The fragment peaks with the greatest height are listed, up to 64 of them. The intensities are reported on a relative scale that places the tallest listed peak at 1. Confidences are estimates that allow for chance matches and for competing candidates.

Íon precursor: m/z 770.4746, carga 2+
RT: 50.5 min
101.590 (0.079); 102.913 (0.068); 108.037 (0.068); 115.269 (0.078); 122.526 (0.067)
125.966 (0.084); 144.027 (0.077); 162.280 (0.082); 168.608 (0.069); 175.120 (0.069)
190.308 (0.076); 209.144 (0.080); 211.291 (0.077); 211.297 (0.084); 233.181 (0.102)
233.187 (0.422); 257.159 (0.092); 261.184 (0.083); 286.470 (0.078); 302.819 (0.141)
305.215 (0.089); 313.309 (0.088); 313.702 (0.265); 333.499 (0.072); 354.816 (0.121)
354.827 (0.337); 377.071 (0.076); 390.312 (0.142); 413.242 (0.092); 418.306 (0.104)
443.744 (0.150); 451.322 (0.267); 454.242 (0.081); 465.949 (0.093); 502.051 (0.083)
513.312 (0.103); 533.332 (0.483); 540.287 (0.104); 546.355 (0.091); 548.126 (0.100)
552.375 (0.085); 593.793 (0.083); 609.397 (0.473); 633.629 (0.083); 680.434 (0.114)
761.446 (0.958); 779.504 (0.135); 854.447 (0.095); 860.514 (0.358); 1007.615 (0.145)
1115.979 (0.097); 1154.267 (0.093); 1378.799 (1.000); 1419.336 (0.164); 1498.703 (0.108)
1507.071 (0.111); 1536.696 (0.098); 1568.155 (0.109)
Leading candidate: [+304.2071]-IDLDVAGTK[+304.2071]
Match confidence: probable
Elemental formula: C56[13C]14H120N12[15N]4O21
Theoretical neutral mass: 1538.9165 Da
Precursor error: +11.8 ppm
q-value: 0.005
Order taken from the database: L3-D4
Peak annotations: 451.322 [y1], 552.375 [y2], 609.397 [y3], 680.434 [y4], 779.504 [y5], 1007.615 [y7], 418.306 [b1], 533.332 [b2], 761.446 [b4], 860.514 [b5], 390.312 [a1]

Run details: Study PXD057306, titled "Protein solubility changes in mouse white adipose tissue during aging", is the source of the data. This one is from Mus musculus. Experimental condition: run type: fraction series; material: white adipose tissue; fraction: basic pH reverse phase fraction 34. Proteolysis was carried out with trypsin. Spectra from Q Exactive HF, fragmentation method HCD.